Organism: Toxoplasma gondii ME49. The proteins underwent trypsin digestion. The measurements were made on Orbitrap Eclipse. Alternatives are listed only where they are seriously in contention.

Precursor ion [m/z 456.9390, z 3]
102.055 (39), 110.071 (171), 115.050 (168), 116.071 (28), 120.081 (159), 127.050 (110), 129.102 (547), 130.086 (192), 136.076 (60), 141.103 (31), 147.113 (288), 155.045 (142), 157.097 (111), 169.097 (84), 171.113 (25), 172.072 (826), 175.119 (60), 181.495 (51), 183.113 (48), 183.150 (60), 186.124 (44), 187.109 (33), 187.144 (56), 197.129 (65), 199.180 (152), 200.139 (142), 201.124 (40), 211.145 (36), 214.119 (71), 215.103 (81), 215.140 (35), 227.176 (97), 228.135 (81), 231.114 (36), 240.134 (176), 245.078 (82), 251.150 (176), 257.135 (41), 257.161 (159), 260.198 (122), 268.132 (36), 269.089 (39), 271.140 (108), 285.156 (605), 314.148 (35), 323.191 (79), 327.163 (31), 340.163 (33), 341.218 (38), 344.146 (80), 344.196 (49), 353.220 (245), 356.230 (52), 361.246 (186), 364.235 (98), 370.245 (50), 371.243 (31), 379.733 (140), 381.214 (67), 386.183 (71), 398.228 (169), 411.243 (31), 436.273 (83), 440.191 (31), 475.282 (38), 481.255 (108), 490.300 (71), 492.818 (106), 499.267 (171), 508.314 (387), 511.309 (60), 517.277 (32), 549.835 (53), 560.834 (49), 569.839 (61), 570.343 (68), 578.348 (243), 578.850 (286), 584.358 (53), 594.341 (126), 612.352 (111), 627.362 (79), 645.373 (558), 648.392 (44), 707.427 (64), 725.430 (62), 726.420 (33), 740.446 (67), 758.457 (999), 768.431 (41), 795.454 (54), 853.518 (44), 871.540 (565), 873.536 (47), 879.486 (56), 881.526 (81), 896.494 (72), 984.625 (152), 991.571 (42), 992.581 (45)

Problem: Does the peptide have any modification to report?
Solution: Nope.

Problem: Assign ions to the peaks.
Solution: 147.113 [y1], 260.198 [y2], 361.246 [y3], 508.314 [y4], 645.373 [y5], 323.191 [y5²⁺], 758.457 [y6], 379.733 [y6²⁺], 871.540 [y7], 436.273 [y7²⁺], 984.625 [y8], 492.818 [y8²⁺], 549.835 [y9²⁺], 578.348 [y10²⁺], 115.050 [b2], 214.119 [b3], 271.140 [b4], 129.102 [y1-H2O], 130.086 [y1-NH3], 490.300 [y4-H2O], 627.362 [y5-H2O], 740.446 [y6-H2O], 569.839 [y10-NH3²⁺], 186.124 [a3], 157.097 [internal GV], 172.072 [internal GN], 187.144 [internal TL-CO], 197.129 [internal TL-H2O], 199.180 [internal LI-CO], 200.139 [internal NL-CO], 215.140 [internal TL], 227.176 [internal LI], 228.135 [internal NL], 251.150 [internal LH], 285.156 [internal GNL], 341.218 [internal NLI], 364.235 [internal ILH], 386.183 [internal HFT], 499.267 [internal LHFT], 110.071 [immonium H], 120.081 [immonium F], 570.343 [y10-NH3²⁺ 13C], 578.850 [y10²⁺ 13C]

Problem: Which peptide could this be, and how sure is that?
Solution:
1. GGVGNLILHFTLK (prob. 99%)

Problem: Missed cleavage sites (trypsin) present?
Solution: It has none.

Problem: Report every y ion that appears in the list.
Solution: y1, y2, y3, y4, y5, y6, y7, y8, y9 and y10.